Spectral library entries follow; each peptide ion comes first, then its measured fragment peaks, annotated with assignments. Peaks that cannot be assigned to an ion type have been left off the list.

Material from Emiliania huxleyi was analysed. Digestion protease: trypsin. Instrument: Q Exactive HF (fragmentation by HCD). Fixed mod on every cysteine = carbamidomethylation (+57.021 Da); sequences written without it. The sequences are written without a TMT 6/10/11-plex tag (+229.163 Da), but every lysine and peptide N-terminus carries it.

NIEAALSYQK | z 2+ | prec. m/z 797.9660
BEGIN PEAKS
136.076: 5 [Y immonium]
230.170: 100 [intact tag]
316.218: 6 [a1]
344.213: 18 [b1]
376.276: 28 [y1]
429.302: 8 [a2]
457.297: 6 [b2]
487.309: 1 [y2-NH3]
504.334: 3 [y2]
558.346: 3 [a3]
586.340: 9 [b3]
657.376: 6 [b4]
667.397: 4 [y3]
728.415: 4 [b5]
754.430: 3 [y4]
841.497: 2 [b6]
938.553: 1 [y6]
1009.586: 2 [y7]
END PEAKS
P(correct): 99%

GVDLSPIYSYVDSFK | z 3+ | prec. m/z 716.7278
BEGIN PEAKS
120.081: 8 [F immonium]
136.076: 100 [Y immonium]
183.149: 24 [int PI-CO]
187.108: 3 [int VD-CO]
203.066: 2 [int DS]
211.144: 10 [int PI]
215.103: 2 [int VD]
223.108: 15 [int YS-CO]
230.171: 29 [intact tag]
233.092: 4 [int YS-H2O]
235.144: 7 [int YV-CO]
251.103: 7 [int YS]
263.139: 3 [int YV]
287.192: 3 [b1]
358.265: 3 [a2]
359.249: 2 [y1-NH3]
374.208: 2 [int PIY]
376.276: 51 [y1]
378.166: 1 [int YVD]
386.260: 6 [b2]
501.287: 31 [b3]
523.345: 19 [y2]
586.377: 1 [a4]
610.377: 26 [y3]
614.372: 14 [b4]
673.408: 5 [a5]
683.393: 47 [b5-H2O]
701.404: 34 [b5]
707.393: 3 [y4-H2O]
725.404: 15 [y4]
780.446: 1 [b6-H2O]
798.456: 1 [b6]
824.472: 5 [y5]
883.546: 4 [a7]
911.541: 13 [b7]
1143.626: 4 [b9-H2O]
END PEAKS
P(correct): 99%

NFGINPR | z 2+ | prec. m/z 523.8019
BEGIN PEAKS
112.087: 9 [R-NH3 immonium]
120.081: 9 [F immonium]
157.108: 4 [y1-H2O]
158.093: 22 [y1-NH3]
175.119: 33 [y1]
230.170: 100 [intact tag]
254.161: 3 [y2-H2O]
255.145: 60 [y2-NH3]
272.172: 29 [y2]
316.218: 10 [a1]
344.213: 38 [b1]
369.188: 22 [y3-NH3]
432.224: 4 [int FGIN]
463.286: 12 [a2]
491.282: 26 [b2]
515.287: 4 [precursor-NH3++]
520.309: 5 [a3]
548.303: 63 [b3]
556.321: 6 [y5]
633.392: 18 [a4]
661.387: 24 [b4]
703.389: 11 [y6]
747.436: 5 [a5]
775.430: 18 [b5]
END PEAKS
P(correct): 99%

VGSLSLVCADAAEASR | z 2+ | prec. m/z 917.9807
BEGIN PEAKS
112.087: 2 [R-NH3 immonium]
158.093: 10 [y1-NH3]
159.077: 2 [int AS]
175.119: 18 [y1]
201.087: 3 [int AE]
230.170: 100 [intact tag]
245.125: 3 [y2-NH3]
258.109: 2 [int ADA]
272.124: 1 [int AAE]
301.244: 21 [a1]
316.162: 5 [y3-NH3]
329.239: 20 [b1]
333.188: 15 [y3]
343.161: 1 [int AAEA]
347.102: 9 [int CAD]
386.260: 11 [b2]
418.139: 1 [int CADA]
445.297: 10 [a3]
455.281: 3 [b3-H2O]
473.292: 18 [b3]
533.268: 1 [y5]
558.381: 6 [a4]
568.366: 3 [b4-H2O]
586.295: 1 [y6-H2O]
586.376: 9 [b4]
604.305: 38 [y6]
645.414: 3 [a5]
655.398: 7 [b5-H2O]
673.409: 15 [b5]
758.498: 2 [a6]
768.483: 3 [b6-H2O]
786.493: 10 [b6]
885.559: 9 [b7]
950.399: 3 [y9]
1049.470: 3 [y10]
1506.718: 1 [y15]
END PEAKS
P(correct): 99%

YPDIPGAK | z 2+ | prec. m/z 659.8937
BEGIN PEAKS
155.082: 1 [int PG]
185.092: 2 [int PD-CO]
213.087: 8 [int PD]
226.119: 2 [int PGA]
230.170: 100 [intact tag]
365.239: 21 [a1]
376.276: 14 [y1]
393.234: 22 [b1]
447.313: 5 [y2]
504.334: 5 [y3]
583.377: 1 [y4-H2O]
601.387: 39 [y4]
605.314: 26 [b3]
714.471: 8 [y5]
718.398: 3 [b4]
926.552: 8 [y7]
END PEAKS
P(correct): 99%